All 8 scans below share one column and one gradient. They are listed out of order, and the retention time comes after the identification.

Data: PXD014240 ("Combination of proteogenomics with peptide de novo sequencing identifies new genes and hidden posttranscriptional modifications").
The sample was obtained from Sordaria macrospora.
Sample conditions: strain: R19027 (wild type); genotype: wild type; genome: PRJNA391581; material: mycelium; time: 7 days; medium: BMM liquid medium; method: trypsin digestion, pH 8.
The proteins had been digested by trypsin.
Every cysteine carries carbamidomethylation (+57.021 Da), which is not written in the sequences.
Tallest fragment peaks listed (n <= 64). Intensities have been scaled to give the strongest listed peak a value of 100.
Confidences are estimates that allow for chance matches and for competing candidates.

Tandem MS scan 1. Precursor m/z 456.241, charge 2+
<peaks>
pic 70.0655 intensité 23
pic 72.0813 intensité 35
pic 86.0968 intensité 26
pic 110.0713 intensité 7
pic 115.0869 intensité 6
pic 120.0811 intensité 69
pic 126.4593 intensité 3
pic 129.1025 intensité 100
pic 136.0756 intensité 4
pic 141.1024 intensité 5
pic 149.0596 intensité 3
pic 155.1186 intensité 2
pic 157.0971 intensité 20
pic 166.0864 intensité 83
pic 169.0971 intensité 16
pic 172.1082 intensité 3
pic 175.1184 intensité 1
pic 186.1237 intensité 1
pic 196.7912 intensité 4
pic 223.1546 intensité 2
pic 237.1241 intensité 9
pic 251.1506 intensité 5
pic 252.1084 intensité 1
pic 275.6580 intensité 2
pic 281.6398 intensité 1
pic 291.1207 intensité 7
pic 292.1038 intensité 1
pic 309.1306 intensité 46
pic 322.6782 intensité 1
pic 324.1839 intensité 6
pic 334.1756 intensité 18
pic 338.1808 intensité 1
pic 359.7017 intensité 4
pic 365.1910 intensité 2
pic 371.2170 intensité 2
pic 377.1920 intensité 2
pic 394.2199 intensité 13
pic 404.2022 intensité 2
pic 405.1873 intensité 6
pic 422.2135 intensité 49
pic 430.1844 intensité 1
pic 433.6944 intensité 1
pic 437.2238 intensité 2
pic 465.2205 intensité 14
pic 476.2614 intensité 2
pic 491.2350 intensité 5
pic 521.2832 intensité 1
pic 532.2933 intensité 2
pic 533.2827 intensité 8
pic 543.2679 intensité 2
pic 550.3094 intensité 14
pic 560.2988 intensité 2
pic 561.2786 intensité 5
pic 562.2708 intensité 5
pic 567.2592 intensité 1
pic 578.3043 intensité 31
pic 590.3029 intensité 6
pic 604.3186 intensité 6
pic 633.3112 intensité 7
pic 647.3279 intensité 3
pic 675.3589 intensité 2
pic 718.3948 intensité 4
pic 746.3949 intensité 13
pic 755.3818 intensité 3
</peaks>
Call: GVGNHIPAF (99%)
Peak assignments: y1 (166.09); y2 (237.12); y3 (334.18); y7 (755.38); b2 (157.10); b5 (465.22); b6 (578.30); b7 (675.36); b7++ (338.18); b8 (746.39); b6-H2O (560.30); b6-NH3 (561.28); b8-NH3++ (365.19); a2 (129.10); a3 (186.12); a5 (437.22); a6 (550.31); a8 (718.39); int. PA-CO (141.10); int. PA (169.10); int. HI-CO (223.15); int. HI (251.15); int. NH (252.11); int. GNH (309.13); int. GNHI (422.21); Imm-P (70.07); Imm-V (72.08); Imm-L/I (86.10); Imm-H (110.07); Imm-F (120.08)
tR = 38.6 min

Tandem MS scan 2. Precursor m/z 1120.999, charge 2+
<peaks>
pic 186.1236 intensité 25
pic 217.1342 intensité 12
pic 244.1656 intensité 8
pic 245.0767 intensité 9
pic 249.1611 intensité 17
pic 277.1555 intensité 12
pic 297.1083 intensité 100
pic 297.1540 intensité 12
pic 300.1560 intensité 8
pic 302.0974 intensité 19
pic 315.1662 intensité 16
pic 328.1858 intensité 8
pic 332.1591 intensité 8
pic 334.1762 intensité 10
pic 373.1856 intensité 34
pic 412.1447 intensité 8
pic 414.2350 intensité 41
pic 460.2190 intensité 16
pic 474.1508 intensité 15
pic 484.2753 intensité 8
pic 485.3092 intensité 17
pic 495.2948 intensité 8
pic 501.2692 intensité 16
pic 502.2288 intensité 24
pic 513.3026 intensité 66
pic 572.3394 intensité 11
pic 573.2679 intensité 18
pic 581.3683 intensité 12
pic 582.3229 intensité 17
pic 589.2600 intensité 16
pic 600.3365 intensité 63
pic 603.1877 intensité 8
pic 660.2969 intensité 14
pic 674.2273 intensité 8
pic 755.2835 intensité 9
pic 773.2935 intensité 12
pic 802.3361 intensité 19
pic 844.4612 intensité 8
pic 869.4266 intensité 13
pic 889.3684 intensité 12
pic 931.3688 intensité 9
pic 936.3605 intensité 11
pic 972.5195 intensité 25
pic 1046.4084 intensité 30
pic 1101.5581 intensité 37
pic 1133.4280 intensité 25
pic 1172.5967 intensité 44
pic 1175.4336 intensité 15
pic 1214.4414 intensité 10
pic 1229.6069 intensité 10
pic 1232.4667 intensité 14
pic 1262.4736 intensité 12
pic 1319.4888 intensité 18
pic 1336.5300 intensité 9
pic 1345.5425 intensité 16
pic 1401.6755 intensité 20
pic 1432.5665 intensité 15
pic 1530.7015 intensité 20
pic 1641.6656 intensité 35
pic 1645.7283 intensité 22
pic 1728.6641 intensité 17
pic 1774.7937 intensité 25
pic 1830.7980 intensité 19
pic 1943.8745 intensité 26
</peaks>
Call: GKEVVSPFQEAGGDEDEGLYD (99%)
Peak assignments: y2 (297.11); y15 (1641.67); y16 (1728.66); b2 (186.12); b3 (315.17); b4 (414.24); b5 (513.30); b6 (600.34); b8 (844.46); b9 (972.52); b10 (1101.56); b11 (1172.60); b12 (1229.61); b14 (1401.68); b15 (1530.70); b16 (1645.73); b17 (1774.79); b3-H2O (297.15); b5-H2O (495.29); b6-H2O (582.32); a5 (485.31); a6 (572.34); int. DE (245.08); int. LY-CO (249.16); int. LY (277.16); int. EGL (300.16); int. GDE (302.10); int. EVV (328.19); int. SPF (332.16); int. GLY (334.18); int. PFQ (373.19); int. SPFQ (460.22); int. PFQE (502.23); int. PFQEA (573.27)
tR = 57.7 min

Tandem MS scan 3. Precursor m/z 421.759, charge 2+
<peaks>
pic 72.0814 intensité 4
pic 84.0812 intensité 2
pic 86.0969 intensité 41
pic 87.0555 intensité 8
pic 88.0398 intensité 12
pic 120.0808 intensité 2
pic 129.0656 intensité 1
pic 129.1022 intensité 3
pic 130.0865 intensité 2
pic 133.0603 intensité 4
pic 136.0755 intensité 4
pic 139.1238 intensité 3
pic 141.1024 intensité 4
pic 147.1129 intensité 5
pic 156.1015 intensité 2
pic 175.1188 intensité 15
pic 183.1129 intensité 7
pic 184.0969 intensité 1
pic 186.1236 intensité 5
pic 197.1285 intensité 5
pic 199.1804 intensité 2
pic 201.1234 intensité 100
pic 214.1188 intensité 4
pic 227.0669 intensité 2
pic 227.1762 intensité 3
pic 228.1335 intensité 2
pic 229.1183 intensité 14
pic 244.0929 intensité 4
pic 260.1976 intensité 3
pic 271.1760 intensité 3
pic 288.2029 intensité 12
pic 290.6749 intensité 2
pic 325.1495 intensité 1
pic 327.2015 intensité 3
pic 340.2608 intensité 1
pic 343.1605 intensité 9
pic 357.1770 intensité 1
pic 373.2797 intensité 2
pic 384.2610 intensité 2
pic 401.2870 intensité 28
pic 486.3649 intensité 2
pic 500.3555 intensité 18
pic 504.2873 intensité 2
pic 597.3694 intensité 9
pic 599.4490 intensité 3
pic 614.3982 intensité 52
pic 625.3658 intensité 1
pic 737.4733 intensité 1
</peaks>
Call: DLNVLLR (99%)
Peak assignments: y1 (175.12); y2 (288.20); y3 (401.29); y4 (500.36); y5 (614.40); b2 (229.12); b3 (343.16); y2-NH3 (271.18); y3-NH3 (384.26); y5-NH3 (597.37); b3-H2O (325.15); a1 (88.04); a2 (201.12); int. NV-CO (186.12); int. LL-CO (199.18); int. NV (214.12); int. LL (227.18); int. LN (228.13); int. LNV (327.20); Imm-V (72.08); Imm-L/I (86.10); Imm-N (87.06)
Probably co-isolated: DQLLLLK [z=2] - y1 (147.11); b2 (244.09); y2 (260.20); b3 (357.18); y3 (373.28); y4 (486.36); y5 (599.45)
tR = 54.4 min

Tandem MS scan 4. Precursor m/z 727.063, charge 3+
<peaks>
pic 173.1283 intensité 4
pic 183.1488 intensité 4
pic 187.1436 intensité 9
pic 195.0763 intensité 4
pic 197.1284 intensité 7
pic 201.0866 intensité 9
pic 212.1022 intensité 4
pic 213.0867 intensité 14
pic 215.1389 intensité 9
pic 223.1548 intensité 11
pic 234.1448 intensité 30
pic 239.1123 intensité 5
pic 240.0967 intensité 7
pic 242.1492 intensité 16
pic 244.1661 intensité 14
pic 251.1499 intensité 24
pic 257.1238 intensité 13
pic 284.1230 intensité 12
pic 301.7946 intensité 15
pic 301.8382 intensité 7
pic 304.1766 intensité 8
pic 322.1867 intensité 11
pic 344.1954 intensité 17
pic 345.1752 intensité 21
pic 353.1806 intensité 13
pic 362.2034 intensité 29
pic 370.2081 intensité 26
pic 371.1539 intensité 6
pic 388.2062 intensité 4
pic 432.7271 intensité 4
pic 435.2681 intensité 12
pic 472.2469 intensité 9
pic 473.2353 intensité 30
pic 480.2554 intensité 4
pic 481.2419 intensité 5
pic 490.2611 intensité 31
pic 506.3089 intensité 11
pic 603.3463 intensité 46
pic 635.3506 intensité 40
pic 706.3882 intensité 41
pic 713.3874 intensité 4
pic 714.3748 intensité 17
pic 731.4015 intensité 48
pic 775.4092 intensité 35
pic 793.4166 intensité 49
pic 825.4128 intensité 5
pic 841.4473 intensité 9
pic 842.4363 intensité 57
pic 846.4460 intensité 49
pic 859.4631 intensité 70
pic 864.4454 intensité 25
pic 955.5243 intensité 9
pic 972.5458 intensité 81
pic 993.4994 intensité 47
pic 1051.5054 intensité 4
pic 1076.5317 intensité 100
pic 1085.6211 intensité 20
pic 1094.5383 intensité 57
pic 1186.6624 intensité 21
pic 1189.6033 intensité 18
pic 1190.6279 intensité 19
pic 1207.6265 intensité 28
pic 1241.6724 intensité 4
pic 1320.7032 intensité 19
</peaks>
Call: HLAIAEASAETLIQQLQQSK (99%)
Peak assignments: y2 (234.14); y3 (362.20); y4 (490.26); y5 (603.35); y6 (731.40); y7 (859.46); y8 (972.55); y9 (1085.62); y10 (1186.66); b2 (251.15); b3 (322.19); b4 (435.27); b5 (506.31); b6 (635.35); b7 (706.39); b8 (793.42); b9 (864.45); b9++ (432.73); b10 (993.50); b11 (1094.54); b12 (1207.63); b13 (1320.70); y3-H2O (344.20); y3-NH3 (345.18); y4-H2O (472.25); y4-NH3 (473.24); y6-H2O (713.39); y6-NH3 (714.37); y7-H2O (841.45); y7-NH3 (842.44); y8-NH3 (955.52); b3-H2O (304.18); b8-H2O (775.41); b8-H2O++ (388.21); b9-H2O (846.45); b11-H2O (1076.53); b12-H2O (1189.60); a2 (223.15); int. TL-CO (187.14); int. TL-H2O (197.13); int. AE (201.09); int. TL (215.14); int. IQ (242.15); int. QQ (257.12); int. IQQ (370.21)
tR = 74.3 min

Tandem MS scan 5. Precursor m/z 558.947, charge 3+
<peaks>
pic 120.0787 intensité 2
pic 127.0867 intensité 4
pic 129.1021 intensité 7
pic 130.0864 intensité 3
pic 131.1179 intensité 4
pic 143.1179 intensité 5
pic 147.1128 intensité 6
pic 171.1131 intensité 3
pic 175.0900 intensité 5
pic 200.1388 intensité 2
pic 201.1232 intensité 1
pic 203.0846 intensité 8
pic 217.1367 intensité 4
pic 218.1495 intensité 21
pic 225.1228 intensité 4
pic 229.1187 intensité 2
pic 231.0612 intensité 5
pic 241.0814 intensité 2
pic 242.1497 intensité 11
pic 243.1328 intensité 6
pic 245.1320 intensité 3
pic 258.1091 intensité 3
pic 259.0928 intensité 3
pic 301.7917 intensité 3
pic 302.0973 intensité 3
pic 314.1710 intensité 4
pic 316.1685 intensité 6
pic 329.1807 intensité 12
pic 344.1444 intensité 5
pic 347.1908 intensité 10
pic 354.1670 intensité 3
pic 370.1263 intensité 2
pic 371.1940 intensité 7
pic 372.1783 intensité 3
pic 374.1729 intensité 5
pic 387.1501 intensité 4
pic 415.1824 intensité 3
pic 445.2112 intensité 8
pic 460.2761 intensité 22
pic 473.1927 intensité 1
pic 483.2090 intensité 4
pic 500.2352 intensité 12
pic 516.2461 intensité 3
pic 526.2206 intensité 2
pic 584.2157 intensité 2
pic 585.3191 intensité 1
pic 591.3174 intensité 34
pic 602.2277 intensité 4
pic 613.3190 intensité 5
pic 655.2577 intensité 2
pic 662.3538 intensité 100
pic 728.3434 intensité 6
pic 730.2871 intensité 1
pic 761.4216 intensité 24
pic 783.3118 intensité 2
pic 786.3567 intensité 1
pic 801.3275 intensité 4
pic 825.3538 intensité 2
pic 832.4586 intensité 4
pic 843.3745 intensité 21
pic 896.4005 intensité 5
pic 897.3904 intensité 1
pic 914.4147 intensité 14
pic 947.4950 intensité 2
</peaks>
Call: LQEELDDAVAMLEAK (99%)
Peak assignments: y1 (147.11); y2 (218.15); y3 (347.19); y4 (460.28); y5 (591.32); y6 (662.35); y7 (761.42); y8 (832.46); y9 (947.50); b2 (242.15); b3 (371.19); b4 (500.24); b5 (613.32); b6 (728.34); b7 (843.37); b8 (914.41); y1-H2O (129.10); y1-NH3 (130.09); y2-H2O (200.14); y2-NH3 (201.12); y3-H2O (329.18); b2-NH3 (225.12); b3-NH3 (354.17); b4-NH3 (483.21); b8-H2O (896.40); b8-NH3 (897.39); int. AV-CO (143.12); int. AV (171.11); int. AM-CO (175.09); int. AM (203.08); int. ML-CO (217.14); int. LD (229.12); int. DD (231.06); int. EE-H2O (241.08); int. EL (243.13); int. ML (245.13); int. QE (258.11); int. EE (259.09); int. DDA (302.10); int. LEA (314.17); int. AML (316.17); int. LDD (344.14); int. EEL (372.18); int. MLE (374.17); int. QEE (387.15); int. LDDA (415.18); int. AMLE (445.21)
tR = 75.2 min

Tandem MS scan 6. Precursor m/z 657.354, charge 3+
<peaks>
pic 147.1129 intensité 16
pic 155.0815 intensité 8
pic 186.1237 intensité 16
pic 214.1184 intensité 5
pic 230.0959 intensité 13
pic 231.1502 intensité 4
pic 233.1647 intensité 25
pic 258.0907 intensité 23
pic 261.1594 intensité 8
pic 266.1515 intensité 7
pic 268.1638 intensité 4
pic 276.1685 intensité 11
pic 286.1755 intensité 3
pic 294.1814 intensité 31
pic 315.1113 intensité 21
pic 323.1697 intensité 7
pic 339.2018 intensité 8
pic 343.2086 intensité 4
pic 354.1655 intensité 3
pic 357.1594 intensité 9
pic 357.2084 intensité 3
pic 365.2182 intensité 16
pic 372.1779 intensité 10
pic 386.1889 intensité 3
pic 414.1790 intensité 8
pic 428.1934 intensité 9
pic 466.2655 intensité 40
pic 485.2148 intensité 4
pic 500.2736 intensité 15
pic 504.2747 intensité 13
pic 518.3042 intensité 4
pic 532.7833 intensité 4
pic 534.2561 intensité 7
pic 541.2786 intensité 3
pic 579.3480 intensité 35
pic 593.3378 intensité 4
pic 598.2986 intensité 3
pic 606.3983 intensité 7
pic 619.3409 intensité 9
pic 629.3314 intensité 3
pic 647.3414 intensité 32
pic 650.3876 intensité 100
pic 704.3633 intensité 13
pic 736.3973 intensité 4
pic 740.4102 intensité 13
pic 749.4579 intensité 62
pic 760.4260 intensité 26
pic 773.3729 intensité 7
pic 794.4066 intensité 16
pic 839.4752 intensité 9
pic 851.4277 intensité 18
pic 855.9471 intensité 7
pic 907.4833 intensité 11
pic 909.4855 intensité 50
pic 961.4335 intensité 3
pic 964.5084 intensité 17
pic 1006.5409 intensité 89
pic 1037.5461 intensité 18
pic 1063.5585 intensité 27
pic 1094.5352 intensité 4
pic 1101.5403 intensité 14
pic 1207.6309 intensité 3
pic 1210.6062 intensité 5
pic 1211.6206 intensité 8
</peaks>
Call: IFKEEIFGPCVAITAFK (99%)
Peak assignments: y1 (147.11); y2 (294.18); y3 (365.22); y4 (466.27); y5 (579.35); y6 (650.39); y7 (749.46); y8 (909.49); y9 (1006.54); y10 (1063.56); b2 (261.16); b4 (518.30); b5 (647.34); b6 (760.43); b7 (907.48); b8 (964.51); y2-H2O (276.17); b3-H2O++ (186.12); b5-H2O (629.33); b14-H2O++ (794.41); a2 (233.16); a5 (619.34); int. GP (155.08); int. PC-CO (230.10); int. PC (258.09); int. AIT-H2O (268.16); int. AIT (286.18); int. GPC (315.11); int. EEI-H2O (354.17); int. PCV (357.16); int. EEI (372.18); int. GPCV (414.18); int. PCVA (428.19); int. KEEI (500.27); int. FKEE (534.26); int. PCVAI (541.28)
tR = 73.3 min

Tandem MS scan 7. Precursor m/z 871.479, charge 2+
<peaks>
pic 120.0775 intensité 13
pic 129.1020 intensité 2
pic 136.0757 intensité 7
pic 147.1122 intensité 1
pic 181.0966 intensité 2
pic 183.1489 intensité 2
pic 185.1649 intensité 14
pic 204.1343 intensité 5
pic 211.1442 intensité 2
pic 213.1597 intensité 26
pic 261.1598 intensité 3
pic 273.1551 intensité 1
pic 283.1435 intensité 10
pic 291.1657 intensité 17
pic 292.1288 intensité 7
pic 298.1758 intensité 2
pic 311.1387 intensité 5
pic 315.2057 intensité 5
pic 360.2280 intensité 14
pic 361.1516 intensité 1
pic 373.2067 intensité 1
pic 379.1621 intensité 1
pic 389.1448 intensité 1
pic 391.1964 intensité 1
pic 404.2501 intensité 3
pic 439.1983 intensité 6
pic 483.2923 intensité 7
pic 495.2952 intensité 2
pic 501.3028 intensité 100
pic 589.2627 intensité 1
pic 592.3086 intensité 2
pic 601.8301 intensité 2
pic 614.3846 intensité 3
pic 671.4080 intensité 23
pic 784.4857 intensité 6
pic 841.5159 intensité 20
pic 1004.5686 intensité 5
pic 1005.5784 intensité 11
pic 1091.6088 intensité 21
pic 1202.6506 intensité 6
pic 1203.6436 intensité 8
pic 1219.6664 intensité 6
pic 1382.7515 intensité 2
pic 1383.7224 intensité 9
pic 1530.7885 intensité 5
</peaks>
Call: VLFYQSYGIGIPLSGK (99%)
Peak assignments: y1 (147.11); y2 (204.13); y3 (291.17); y4 (404.25); y5 (501.30); y6 (614.38); y7 (671.41); y8 (784.49); y9 (841.52); y10 (1004.57); y11 (1091.61); y12 (1219.67); b2 (213.16); b3 (360.23); y1-H2O (129.10); y3-H2O (273.16); y5-H2O (483.29); y12-NH3 (1202.65); y12-NH3++ (601.83); a2 (185.16); int. IP-CO (183.15); int. IP (211.14); int. LF (261.16); int. FY-CO (283.14); int. YQ (292.13); int. PLS (298.18); int. FY (311.14); int. YQS-H2O (361.15); int. YQS (379.16); int. YGIG (391.20); int. FYQ (439.20); Imm-Y (136.08); y12-NH3 isotope (1203.64)
tR = 80.7 min

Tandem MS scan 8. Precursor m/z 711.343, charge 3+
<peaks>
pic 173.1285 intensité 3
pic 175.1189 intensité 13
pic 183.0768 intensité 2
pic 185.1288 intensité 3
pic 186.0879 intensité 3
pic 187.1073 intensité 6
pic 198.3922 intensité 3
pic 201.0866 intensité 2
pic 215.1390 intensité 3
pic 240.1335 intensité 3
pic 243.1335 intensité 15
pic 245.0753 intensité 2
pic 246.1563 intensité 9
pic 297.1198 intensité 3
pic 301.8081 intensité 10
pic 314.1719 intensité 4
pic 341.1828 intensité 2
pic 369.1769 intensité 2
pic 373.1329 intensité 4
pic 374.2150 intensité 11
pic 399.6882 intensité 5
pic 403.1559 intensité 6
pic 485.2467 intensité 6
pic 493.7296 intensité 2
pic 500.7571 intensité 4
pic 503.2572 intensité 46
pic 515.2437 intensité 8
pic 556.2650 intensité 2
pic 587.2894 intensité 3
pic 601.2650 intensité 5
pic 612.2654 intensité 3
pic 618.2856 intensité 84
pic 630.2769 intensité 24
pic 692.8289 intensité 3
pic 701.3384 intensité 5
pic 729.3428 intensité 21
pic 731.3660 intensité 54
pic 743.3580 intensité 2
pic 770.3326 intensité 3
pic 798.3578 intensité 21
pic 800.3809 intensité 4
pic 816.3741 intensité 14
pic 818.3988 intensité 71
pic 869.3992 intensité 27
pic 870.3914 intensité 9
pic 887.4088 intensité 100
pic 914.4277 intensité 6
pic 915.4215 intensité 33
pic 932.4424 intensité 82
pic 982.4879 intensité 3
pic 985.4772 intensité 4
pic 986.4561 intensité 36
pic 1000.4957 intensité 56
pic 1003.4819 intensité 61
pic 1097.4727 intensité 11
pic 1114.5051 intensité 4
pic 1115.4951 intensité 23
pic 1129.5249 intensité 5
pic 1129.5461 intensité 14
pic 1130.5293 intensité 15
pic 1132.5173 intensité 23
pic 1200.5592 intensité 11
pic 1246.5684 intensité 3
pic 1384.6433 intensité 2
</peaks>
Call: KEAGEDVSALEANSLDEQAR (99%)
Peak assignments: y1 (175.12); y2 (246.16); y3 (374.22); y4 (503.26); y5 (618.29); y6 (731.37); y7 (818.40); y8 (932.44); y9 (1003.48); y10 (1132.52); b5 (515.24); b6 (630.28); b7 (729.34); b8 (816.37); b9 (887.41); b10 (1000.50); b10++ (500.76); b11 (1129.55); b12 (1200.56); b14++ (701.34); y4-H2O (485.25); y5-NH3 (601.27); y7-H2O (800.38); y8-H2O (914.43); y8-NH3 (915.42); y9-H2O (985.48); y9-NH3 (986.46); y9-NH3++ (493.73); y10-H2O (1114.51); y10-NH3 (1115.50); y14-NH3++ (743.36); b2-H2O (240.13); b4-NH3 (369.18); b6-H2O (612.27); b8-H2O (798.36); b8-H2O++ (399.69); b9-H2O (869.40); b9-NH3 (870.39); b10-H2O (982.49); b11-H2O++ (556.27); b14-NH3 (1384.64); int. EA-H2O (183.08); int. AL (185.13); int. AN (186.09); int. VS (187.11); int. EA (201.09); int. LE-CO (215.14); int. LE (243.13); int. ED (245.08); int. ALE (314.17); int. DEQ (373.13)
tR = 37.1 min